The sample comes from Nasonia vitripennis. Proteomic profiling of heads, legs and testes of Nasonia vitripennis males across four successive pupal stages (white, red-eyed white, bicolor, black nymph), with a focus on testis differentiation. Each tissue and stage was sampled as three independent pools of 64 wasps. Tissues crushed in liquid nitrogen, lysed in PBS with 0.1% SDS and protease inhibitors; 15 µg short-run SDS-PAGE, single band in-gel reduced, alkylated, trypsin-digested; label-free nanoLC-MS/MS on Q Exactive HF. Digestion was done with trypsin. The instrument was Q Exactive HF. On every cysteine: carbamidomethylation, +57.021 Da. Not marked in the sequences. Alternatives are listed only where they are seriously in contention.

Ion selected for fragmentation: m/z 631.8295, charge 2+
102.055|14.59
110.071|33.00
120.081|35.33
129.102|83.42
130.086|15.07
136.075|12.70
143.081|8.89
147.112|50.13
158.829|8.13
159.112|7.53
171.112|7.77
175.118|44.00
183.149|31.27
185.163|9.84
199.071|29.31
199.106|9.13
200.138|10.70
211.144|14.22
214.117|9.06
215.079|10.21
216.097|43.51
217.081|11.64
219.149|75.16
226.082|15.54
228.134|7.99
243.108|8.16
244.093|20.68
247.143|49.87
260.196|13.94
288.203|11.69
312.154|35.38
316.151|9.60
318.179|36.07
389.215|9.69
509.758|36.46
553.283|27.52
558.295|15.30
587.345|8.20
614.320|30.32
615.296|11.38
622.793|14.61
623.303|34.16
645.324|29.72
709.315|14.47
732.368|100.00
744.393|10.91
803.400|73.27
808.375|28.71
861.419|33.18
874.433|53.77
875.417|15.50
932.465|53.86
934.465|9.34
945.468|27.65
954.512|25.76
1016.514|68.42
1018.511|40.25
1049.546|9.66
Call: FVAAAASSGSPAAR (0.99)
Mods: none
Calculated mass: 1261.6415 Da
Precursor mass error: +2.3 ppm
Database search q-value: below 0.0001
Taxon: Nasonia vitripennis
Precursor neutral mass: 1261.644 Da
Stretches of unproven order: F1-V2, G9-A13
Labelled peaks:
120.081 → imm(F)
143.081 → AA internal
171.112 → VA internal
175.118 → y1
214.117 → AAA internal
219.149 → a2
247.143 → b2
318.179 → b3
389.215 → b4
558.295 → y6
623.303 → parent-NH3^2
645.324 → y7
732.368 → y8
803.400 → y9
874.433 → y10
945.468 → y11
1016.514 → y12